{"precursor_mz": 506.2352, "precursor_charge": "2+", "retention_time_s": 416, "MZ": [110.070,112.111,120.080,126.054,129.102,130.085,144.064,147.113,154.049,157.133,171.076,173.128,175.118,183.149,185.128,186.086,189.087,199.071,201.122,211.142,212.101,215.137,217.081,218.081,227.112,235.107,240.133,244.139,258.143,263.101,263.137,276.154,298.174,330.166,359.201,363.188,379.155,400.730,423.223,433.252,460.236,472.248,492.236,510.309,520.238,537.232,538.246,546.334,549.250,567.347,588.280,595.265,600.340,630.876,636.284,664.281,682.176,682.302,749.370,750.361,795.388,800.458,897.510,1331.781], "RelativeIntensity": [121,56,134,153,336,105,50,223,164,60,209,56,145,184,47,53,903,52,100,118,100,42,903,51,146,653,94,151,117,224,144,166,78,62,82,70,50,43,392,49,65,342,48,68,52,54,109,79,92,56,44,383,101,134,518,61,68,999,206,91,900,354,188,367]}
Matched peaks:
* 120.080 = imm F
* 129.102 = y1-H2O
* 130.085 = y1-NH3
* 147.113 = y1
* 235.107 = a2
* 258.143 = y2-H2O
* 263.101 = b2
* 276.154 = y2
* 363.188 = y3
* 492.236 = y4
* 520.238 = b5
* 549.250 = y5
* 636.284 = y6
* 749.370 = y7
Candidate: DFISGESEK
Assignment confidence: confident
Next best: none close
Modifications: none; Calculated monoisotopic mass: 1010.4557 Da; Backbone bonds with an ion: 7 of 8; Neutral mass: 1010.456 Da; Order taken from the database: D1-F2

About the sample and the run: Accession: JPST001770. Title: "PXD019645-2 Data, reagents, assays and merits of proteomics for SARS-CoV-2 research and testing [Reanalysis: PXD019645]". Cleaved with trypsin. The data come from Orbitrap Fusion Lumos.